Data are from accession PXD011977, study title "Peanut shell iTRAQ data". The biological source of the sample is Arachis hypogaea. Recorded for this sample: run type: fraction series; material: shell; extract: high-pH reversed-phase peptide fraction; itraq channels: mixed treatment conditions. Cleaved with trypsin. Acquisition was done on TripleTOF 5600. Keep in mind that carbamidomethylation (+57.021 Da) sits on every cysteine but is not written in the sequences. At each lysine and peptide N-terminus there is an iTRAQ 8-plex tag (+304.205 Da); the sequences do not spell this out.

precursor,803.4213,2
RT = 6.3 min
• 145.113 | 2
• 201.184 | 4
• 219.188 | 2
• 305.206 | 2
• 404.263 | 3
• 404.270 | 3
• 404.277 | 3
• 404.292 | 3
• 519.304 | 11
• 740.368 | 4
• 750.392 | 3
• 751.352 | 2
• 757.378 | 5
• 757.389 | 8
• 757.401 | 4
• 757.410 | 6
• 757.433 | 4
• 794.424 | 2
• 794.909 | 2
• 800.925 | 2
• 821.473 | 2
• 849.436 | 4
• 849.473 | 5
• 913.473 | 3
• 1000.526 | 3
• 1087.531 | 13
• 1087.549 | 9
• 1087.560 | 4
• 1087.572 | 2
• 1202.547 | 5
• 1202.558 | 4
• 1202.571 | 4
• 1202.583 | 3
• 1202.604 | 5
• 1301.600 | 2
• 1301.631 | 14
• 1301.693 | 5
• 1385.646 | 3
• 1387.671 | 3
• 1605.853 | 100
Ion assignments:
1605.853  p
519.304  b2
1087.549  y12
849.473  b6
740.368  y8-NH3
757.401  y8
1202.571  y13
913.473  y10
750.392  b5
1000.526  y11
404.277  b1
794.424  p-H2O++
794.909  p-NH3++
Hits:
#1 VDSSGVPQGGSVGR	90%
Molecular formula: C59[13C]7H112N21[15N]O24
Precursor mass error: -9.0 ppm
Bond coverage: 6 of 13
Observed mass: 1604.828 Da
Stretches of unproven order: P7-R14